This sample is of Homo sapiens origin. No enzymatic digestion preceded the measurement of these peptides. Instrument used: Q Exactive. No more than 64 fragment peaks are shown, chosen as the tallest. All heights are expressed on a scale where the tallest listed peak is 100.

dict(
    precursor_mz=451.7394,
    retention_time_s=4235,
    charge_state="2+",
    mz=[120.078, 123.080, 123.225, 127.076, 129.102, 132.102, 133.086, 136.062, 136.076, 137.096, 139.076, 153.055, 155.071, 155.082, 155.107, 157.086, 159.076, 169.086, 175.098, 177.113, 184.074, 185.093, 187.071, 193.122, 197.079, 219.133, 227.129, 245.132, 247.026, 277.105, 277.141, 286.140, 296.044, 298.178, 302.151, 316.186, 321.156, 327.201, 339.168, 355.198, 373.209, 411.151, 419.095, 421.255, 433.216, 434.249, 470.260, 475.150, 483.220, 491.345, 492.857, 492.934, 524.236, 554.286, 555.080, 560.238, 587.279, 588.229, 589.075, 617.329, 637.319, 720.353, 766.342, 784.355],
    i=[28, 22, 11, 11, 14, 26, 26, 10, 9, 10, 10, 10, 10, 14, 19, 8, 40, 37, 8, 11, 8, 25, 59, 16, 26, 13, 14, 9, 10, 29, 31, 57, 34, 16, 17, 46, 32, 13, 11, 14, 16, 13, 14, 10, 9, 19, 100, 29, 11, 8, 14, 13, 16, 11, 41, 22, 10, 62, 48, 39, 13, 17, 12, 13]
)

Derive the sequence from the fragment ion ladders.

Precursor neutral mass is 901.464 Da (m/z 451.7394, charge state 2+).

y series, C-terminal residue first, counted from water plus a proton (19.018):
y1 132.102: +113.084 = L/I
y2 219.133: +87.031 = S
y3 316.186: +97.053 = P
y4 373.209: +57.023 = G
y5 470.260: +97.051 = P
y6 617.329: +147.069 = F
Delta (MH+ - last y): 285.14 = a gap that could be E + R, or V + W

b series, read from the N-terminus, starting from a proton (1.007):
b? 187.071: +186.064 = a gap that could be W, or A + D, or E + G
b? 286.140: +99.069 = V
b? 587.279: +301.139 = an open gap
Between the last b ion and the whole peptide (MH+ - H2O): 297.18 = an open gap

Combined: <186.064>VFPGPSL. These steps give only the mass of each gap. Each L may be isoleucine.

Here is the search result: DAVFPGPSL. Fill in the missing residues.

186.064 Da is DA, whose residues add up to 186.064.
Whole peptide: calculated 901.455 Da, measured 901.464.

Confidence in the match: 99%
Ion assignments:
120.08 imm. F
132.10 y1
159.08 a2
187.07 b2
219.13 y2
286.14 b3
298.18 y3-H2O
302.15 internal FPG
316.19 y3
339.17 internal PGPS
355.20 y4-H2O
373.21 y4
470.26 y5
587.28 b6
617.33 y6